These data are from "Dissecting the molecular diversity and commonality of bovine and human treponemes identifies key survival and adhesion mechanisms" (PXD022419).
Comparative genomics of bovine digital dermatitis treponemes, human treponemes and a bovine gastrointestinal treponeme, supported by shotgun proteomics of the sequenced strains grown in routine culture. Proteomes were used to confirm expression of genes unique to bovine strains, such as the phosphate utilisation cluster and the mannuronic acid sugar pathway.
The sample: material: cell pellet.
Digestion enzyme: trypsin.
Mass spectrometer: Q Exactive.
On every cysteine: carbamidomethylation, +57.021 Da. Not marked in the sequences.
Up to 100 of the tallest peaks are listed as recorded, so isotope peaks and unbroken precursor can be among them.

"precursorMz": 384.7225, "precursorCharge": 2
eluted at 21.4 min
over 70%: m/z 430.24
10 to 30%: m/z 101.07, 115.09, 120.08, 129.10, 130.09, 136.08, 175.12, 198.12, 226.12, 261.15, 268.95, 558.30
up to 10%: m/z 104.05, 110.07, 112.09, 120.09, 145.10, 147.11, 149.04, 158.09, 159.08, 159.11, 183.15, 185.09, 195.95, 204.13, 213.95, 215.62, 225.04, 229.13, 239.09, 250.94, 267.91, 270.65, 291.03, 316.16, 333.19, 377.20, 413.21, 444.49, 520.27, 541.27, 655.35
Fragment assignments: 175.12 [y(1)+ +R], 333.19 [y(3)+ +SA], 430.24 [y(4)+ +P], 215.62 [y(4)++], 558.30 [y(5)+ +Q], 655.35 [y(6)+ +P], 158.09 [y(1)-NH3+], 229.13 [y(2)-NH3+], 316.16 [y(3)-NH3+], 413.21 [y(4)-NH3+], 541.27 [y(5)-NH3+], 270.65 [y(5)-H2O++], 183.15 [a(2)+], 159.08 [internal SA], 185.09 [internal PS], 198.12 [internal PQ-CO], 226.12 [internal PQ], 101.07 [Imm-Q], 112.09 [Imm-R-NH3]
Candidates:
1. LPQPSAR | high, 99%
PTMs: none
Calculated mass: 767.4290 Da
Precursor mass error: +1.9 ppm
Explained intensity: 55%
Observed mass: 767.430 Da